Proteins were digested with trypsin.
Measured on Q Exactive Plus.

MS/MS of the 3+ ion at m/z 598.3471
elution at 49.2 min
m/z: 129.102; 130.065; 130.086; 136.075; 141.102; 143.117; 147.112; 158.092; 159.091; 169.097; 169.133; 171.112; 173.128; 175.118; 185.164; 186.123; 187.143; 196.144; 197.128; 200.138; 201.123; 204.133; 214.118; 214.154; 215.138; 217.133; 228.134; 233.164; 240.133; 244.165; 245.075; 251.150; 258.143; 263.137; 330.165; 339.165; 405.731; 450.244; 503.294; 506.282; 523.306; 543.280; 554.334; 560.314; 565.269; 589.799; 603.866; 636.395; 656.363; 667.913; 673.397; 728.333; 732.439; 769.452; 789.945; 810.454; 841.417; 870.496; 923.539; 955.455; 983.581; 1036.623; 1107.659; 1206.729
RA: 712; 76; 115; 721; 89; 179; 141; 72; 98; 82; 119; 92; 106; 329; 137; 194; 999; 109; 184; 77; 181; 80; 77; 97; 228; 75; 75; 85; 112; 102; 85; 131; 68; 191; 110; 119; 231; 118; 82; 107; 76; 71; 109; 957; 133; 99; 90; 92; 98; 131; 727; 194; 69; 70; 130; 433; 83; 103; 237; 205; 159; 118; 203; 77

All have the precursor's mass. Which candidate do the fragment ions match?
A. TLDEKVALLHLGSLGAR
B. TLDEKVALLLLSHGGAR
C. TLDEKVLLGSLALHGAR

Final answer: A, TLDEKVALLHLGSLGAR. Matching the b and y ions to the spectrum gives 19 for A, 16 for B and 10 for C.

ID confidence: 0.99
Assignments:
ion	m/z
internal VA-28	143.117
y_1-17	158.092
internal VA	171.112
internal SL-28	173.128
y_1	175.118
a_2	187.143
b_2-18	197.128
internal SL	201.123
b_2	215.138
internal EK-18	240.133
internal DE	245.075
internal LH	251.150
internal EK	258.143
b_3	330.165
y_8(2+)	405.731
y_5	503.294
y_11(2+)	554.334
y_6	560.314
y_12(2+)	603.866
y_13(2+)	667.913
y_7	673.397
y_14(2+)	732.439
y_15(2+)	789.945
y_8	810.454
b_8	870.496
y_9	923.539
b_9	983.581
y_10	1036.623
y_11	1107.659
y_12	1206.729